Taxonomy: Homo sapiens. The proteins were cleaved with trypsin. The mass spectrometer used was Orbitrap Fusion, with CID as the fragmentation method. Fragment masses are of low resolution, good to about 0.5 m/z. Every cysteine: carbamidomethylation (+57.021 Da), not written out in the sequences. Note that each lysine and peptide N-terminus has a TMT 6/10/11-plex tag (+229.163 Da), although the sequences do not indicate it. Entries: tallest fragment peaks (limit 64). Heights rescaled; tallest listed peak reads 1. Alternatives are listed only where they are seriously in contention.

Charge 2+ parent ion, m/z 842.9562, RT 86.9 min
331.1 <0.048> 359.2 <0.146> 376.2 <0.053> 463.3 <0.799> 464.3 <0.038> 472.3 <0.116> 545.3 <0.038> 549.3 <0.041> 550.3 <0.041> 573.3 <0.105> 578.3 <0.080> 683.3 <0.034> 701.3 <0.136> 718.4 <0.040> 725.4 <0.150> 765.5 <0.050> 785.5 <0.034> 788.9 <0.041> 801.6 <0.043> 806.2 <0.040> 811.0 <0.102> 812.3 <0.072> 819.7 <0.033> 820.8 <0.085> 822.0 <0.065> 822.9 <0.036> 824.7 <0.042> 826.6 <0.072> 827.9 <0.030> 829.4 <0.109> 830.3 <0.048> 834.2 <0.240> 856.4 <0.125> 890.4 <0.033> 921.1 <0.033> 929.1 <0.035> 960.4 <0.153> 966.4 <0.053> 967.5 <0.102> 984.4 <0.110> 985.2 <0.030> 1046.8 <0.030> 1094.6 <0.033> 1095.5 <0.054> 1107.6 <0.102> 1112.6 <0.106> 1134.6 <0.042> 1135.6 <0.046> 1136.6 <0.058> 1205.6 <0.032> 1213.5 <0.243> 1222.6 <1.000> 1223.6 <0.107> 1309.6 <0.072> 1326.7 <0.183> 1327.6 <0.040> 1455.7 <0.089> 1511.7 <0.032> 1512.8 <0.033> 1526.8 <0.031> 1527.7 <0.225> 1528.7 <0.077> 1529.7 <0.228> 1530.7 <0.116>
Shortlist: {"ELTQQMFDSK": "99%"}
PTMs: only the fixed ones
Elemental formula: C68[13C]8H123N15[15N]2O23S
Monoisotopic mass: 1683.8908 Da
Mass error: +4.2 ppm
Share of listed intensity explained: 69%
Bonds covered: 9 of 9
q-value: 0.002
Precursor neutral mass: 1683.898 Da
Order not fixed by the main ion series: none
Marked peaks:
331.1	a1
359.2	b1
376.2	y1
463.3	y2
464.3	y2 isotope
472.3	b2
545.3	a3
573.3	b3
578.3	y3
683.3	b4-H2O
701.3	b4
725.4	y4
829.4	b5
830.3	b5 isotope
834.2	precursor-H2O++
856.4	y5
960.4	b6
966.4	y6-H2O
967.5	y6-NH3
984.4	y6
1094.6	y7-H2O
1095.5	y7-NH3
1107.6	b7
1112.6	y7
1205.6	b8-NH3
1213.5	y8
1222.6	b8
1223.6	b8 isotope
1326.7	y9
1327.6	y9 isotope